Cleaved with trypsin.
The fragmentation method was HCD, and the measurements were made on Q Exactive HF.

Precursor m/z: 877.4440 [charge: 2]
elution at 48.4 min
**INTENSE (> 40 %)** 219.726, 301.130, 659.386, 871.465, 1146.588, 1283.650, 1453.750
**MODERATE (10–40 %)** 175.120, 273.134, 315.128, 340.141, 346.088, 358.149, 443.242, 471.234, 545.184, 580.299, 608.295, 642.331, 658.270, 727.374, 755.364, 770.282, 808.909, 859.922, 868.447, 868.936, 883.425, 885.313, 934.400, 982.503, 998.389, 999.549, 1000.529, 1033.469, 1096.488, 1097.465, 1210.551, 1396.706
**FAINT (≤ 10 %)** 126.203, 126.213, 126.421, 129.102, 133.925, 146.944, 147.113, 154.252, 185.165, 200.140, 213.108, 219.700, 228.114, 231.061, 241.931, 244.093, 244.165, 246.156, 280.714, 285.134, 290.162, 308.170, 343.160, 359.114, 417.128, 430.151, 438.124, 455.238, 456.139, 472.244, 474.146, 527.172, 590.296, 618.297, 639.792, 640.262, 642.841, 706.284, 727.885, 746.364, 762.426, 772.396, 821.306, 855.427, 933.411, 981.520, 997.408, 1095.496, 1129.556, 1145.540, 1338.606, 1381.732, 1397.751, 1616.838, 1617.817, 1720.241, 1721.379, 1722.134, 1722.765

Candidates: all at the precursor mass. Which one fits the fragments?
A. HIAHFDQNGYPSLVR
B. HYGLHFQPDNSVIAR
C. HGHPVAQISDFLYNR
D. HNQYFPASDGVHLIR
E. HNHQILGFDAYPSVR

The peptide is HYGLHFQPDNSVIAR (B).

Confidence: 99%
Interpreted peaks:
* 175.12 = y1
* 246.16 = y2
* 273.13 = a2
* 285.13 = internal HF
* 301.13 = b2
* 308.17 = internal GLH
* 340.14 = b3-H2O
* 358.15 = b3
* 443.24 = a4
* 455.24 = internal GLHF
* 471.23 = b4
* 580.30 = a5
* 608.30 = b5
* 639.79 = b11-H2O(2+)
* 642.33 = y11(2+)
* 659.39 = y6
* 727.37 = y13(2+)
* 746.36 = b13-NH3(2+)
* 755.36 = b6
* 808.91 = y14(2+)
* 855.43 = a7
* 868.45 = p-H2O(2+)
* 868.94 = p-NH3(2+)
* 871.47 = y8
* 883.43 = b7
* 981.52 = y9-H2O
* 982.50 = y9-NH3
* 1095.50 = b9
* 1129.56 = y10-NH3
* 1146.59 = y10
* 1283.65 = y11
* 1396.71 = y12
* 1453.75 = y13
* 1616.84 = y14